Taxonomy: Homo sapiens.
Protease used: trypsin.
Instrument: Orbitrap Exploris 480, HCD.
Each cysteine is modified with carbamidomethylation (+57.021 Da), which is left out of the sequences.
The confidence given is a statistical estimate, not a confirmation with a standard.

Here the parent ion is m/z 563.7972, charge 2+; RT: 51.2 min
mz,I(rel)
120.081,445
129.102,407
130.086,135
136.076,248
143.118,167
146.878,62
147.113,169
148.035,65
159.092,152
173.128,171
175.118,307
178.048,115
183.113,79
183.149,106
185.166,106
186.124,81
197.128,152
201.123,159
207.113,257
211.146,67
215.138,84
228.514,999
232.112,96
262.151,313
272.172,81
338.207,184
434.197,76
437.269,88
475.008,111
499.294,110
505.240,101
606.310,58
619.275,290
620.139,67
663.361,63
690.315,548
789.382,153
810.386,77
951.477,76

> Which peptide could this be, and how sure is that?
1. (pyro)-QLIVANAGDSR	99%

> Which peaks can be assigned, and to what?
175.118 y1 +R, 262.151 y2 +S, 434.197 y4 +GD, 505.240 y5 +A, 619.275 y6 +N, 690.315 y7 +A, 789.382 y8 +V, 338.207 b3 +(pyro)-QLI, 437.269 b4 +V, 207.113 b2-H2O, 197.128 a2

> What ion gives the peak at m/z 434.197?
What appears at m/z 434.197 is y4, namely the last 4 residues (GDSR), charge 1+.

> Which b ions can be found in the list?
b3 and b4.